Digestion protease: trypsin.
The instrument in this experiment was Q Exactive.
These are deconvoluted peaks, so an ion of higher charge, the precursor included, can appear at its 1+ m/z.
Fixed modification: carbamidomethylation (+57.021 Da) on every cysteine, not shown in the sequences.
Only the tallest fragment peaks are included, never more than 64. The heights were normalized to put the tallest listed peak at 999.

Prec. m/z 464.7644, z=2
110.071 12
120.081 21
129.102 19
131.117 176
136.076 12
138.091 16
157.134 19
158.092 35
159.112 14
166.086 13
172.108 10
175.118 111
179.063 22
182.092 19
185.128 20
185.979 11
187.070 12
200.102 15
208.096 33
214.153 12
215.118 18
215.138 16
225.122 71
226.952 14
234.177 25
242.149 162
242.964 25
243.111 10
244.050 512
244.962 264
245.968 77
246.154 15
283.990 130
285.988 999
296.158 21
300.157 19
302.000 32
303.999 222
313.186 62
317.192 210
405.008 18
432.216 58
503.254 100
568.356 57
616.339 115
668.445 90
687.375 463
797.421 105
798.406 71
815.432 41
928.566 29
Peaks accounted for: 175.118 -> y1, 246.154 -> y2, 317.192 -> y3, 432.216 -> y4, 503.254 -> y5, 616.339 -> y6, 687.375 -> y7, 815.432 -> y8, 242.149 -> b2, 313.186 -> b3, 158.092 -> y1-NH3, 300.157 -> y6-NH3 2+, 797.421 -> y8-H2O, 798.406 -> y8-NH3, 225.122 -> b2-NH3, 296.158 -> b3-NH3, 214.153 -> a2
Shortlist:
* IQALADAAR	high
Formula: C39H69N13O13
Error: +0.5 ppm
Backbone bonds with an ion: 8 of 8
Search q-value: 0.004
Observed mass: 927.514 Da
Residues the ladder does not order: none